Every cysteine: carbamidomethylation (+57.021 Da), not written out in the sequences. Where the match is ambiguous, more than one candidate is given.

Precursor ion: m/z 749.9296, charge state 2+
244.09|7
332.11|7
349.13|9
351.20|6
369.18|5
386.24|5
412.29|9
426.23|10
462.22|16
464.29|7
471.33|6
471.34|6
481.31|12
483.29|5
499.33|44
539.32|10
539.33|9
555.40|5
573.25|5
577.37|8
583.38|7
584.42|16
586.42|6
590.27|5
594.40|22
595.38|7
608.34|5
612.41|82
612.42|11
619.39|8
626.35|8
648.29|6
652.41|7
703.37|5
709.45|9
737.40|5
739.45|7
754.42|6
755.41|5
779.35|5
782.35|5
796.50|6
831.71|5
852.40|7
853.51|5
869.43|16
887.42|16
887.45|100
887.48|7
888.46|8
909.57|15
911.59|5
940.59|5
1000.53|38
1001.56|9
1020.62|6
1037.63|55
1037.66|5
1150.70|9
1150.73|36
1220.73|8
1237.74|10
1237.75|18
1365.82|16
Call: GKISILPSLQLSQD [confident]
Modifications: none | Calculated monoisotopic mass: 1497.8403 Da | Mass error: +2.9 ppm | Backbone bonds with an ion: 10 of 13 | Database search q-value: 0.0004 | Termini: one end was not made by the enzyme | Order not shown by the fragments: G1-S4
Peak annotations:
244.09|7 (y2-H2O+)
332.11|7 (y3-NH3+)
349.13|9 (y3+)
351.20|6 (?)
369.18|5 (?)
386.24|5 (b4+)
412.29|9 (?)
426.23|10 (internal-PSLQ)
462.22|16 (y4+)
464.29|7 (?)
471.33|6 (a5+)
471.34|6 (?)
481.31|12 (b5-H2O+)
483.29|5 (?)
499.33|44 (b5+)
539.32|10 (internal-PSLQL)
539.33|9 (?)
555.40|5 (?)
573.25|5 (y5-NH3+)
577.37|8 (?)
583.38|7 (?)
584.42|16 (?)
586.42|6 (?)
590.27|5 (y5+)
594.40|22 (b6-H2O+)
595.38|7 (b6-NH3+)
608.34|5 (?)
612.41|82 (b6+)
612.42|11 (?)
619.39|8 (?)
626.35|8 (internal-PSLQLS)
648.29|6 (?)
652.41|7 (?)
703.37|5 (y6+)
709.45|9 (b7+)
737.40|5 (?)
739.45|7 (?)
754.42|6 (?)
755.41|5 (?)
779.35|5 (?)
782.35|5 (?)
796.50|6 (b8+)
831.71|5 (?)
852.40|7 (?)
853.51|5 (?)
869.43|16 (y8-H2O+)
887.42|16 (?)
887.45|100 (y8+)
887.48|7 (?)
888.46|8 (?)
909.57|15 (b9+)
911.59|5 (?)
940.59|5 (?)
1000.53|38 (y9+)
1001.56|9 (?)
1020.62|6 (b10-NH3+)
1037.63|55 (b10+)
1037.66|5 (?)
1150.70|9 (?)
1150.73|36 (b11+)
1220.73|8 (b12-NH3+)
1237.74|10 (?)
1237.75|18 (b12+)
1365.82|16 (b13+)

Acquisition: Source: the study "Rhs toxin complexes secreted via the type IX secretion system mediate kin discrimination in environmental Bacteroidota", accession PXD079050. The sample derives from Chryseobacterium nematophagum. The sample: material: culture supernatant (secreted proteins); genotype: wild type; time: overnight culture; extract: TCA precipitation. Protein digestion was performed with trypsin. Measured on timsTOF HT.